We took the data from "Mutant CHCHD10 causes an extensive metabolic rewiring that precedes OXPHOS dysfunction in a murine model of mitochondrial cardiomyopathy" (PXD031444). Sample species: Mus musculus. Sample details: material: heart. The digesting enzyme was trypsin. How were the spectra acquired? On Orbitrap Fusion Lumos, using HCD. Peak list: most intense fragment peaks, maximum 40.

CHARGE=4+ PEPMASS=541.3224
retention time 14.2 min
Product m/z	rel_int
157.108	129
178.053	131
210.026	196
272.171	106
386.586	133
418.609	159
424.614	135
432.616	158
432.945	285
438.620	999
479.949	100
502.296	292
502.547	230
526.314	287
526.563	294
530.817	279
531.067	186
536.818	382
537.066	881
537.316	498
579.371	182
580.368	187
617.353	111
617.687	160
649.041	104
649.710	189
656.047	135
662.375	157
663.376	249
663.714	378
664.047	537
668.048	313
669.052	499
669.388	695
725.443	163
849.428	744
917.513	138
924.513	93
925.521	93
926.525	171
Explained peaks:
157.108: y1-H2O
272.171: y2
438.620: y8+++
479.949: b8+++
536.818: p-H2O++++
537.066: p-NH3++++
537.316: p-NH3++++ isotope
725.443: y6
849.428: b6
Call: [+304.2071]-ESAAADK[+304.2071]RPTVRPR
Confidence: 90%
Formula: C80[13C]14H162N26[15N]4O27
Calculated mass: 2161.2577 Da
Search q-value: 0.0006
Measured neutral mass: 2161.260 Da
Order not shown by the fragments: E1-D6, K7-R8, P9-R12, P13-R14